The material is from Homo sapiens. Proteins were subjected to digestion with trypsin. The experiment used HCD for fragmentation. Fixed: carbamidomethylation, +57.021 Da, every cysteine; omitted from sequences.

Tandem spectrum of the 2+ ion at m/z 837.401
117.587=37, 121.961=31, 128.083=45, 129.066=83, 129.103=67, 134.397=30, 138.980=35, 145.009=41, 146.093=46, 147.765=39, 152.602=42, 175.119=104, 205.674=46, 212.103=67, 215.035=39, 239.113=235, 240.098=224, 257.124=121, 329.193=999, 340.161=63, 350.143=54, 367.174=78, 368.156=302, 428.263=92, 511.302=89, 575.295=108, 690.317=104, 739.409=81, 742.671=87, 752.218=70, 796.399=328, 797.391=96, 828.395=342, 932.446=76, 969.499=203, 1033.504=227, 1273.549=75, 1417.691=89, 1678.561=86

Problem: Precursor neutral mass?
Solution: 1672.787 Da = 2 × (m/z − 1.00728).

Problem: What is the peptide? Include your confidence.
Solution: QQQQQTELDM(ox)VPGR (99%)

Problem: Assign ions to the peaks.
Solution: 175.119 (y1), 329.193 (y3), 428.263 (y4), 575.295 (y5), 690.317 (y6), 932.446 (y8), 1033.504 (y9), 1417.691 (y12), 257.124 (b2), 739.409 (y7-CH4SO), 969.499 (y9-CH4SO), 239.113 (b2-H2O), 240.098 (b2-NH3), 367.174 (b3-H2O), 368.156 (b3-NH3), 828.395 (p-H2O++)

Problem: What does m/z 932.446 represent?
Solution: Ion y8 is the peak at m/z 932.446: the last 8 residues (ELDMVPGR), charge 1+.

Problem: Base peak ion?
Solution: That peak, m/z 329.193, is y3: the last 3 residues (PGR), charge 1+.